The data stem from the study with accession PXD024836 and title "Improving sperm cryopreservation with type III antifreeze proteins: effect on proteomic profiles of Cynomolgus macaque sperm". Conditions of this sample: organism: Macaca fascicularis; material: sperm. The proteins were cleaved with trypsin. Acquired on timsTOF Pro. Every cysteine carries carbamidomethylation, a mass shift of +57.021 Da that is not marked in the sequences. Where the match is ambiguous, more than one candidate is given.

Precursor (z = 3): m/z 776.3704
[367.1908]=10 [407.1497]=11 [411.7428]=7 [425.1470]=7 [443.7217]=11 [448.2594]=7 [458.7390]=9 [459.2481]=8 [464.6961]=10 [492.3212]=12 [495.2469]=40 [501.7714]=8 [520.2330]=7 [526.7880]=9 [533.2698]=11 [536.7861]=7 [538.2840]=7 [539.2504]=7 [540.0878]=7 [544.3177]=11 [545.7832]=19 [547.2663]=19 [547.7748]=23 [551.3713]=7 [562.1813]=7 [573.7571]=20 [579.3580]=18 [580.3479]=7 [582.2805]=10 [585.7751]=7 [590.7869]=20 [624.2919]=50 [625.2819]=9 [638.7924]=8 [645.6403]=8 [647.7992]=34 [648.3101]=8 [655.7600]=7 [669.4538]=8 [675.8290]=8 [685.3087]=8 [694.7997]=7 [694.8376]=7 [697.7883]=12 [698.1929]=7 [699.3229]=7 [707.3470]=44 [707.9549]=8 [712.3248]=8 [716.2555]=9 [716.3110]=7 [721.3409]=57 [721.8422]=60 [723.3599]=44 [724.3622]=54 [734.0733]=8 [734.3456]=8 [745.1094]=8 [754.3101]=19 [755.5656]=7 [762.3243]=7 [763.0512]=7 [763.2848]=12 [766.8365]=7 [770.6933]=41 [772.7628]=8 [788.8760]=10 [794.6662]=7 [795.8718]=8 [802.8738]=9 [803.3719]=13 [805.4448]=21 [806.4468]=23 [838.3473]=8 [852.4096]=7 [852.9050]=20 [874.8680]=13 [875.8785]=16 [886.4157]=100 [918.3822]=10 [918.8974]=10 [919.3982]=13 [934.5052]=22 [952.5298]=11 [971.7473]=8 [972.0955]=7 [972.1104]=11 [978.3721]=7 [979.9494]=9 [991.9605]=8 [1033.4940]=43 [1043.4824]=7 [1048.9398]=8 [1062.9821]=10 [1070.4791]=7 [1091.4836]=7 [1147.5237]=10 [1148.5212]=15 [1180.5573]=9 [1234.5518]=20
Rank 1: KLHLSPEQCSNFYVEQYGK
Assignment confidence: high
Molecular formula: C104H155N27O32S
Precursor error: -6.8 ppm
Intensity explained: 50%
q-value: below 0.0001
Observed mass: 2326.089 Da
Peak identities: [(886.4157, "y7"), (721.8422, "b12(2+) isotope"), (721.3409, "b12(2+)"), (624.2919, "y5"), (723.3599, "y6"), (1033.4940, "y8"), (770.6933, "p-17(3+)"), (495.2469, "y4"), (647.7992, "b11(2+)"), (805.4448, "b7"), (590.7869, "b10(2+)"), (1234.5518, "y10"), (547.2663, "b9(2+)"), (579.3580, "b5"), (803.3719, "b13(2+) isotope"), (874.8680, "y14(2+)"), (492.3212, "b4"), (697.7883, "y11(2+)"), (443.7217, "y7(2+)"), (367.1908, "y3"), (918.3822, "y15(2+)"), (582.2805, "b10-17(2+)"), (1147.5237, "y9"), (1180.5573, "b10"), (458.7390, "b8-17(2+)"), (802.8738, "b13(2+)"), (716.2555, "int PEQCSN"), (638.7924, "b11-18(2+)"), (712.3248, "b12-18(2+)"), (852.4096, "b14(2+)"), (1091.4836, "y18-17(2+)"), (520.2330, "int YVEQ")]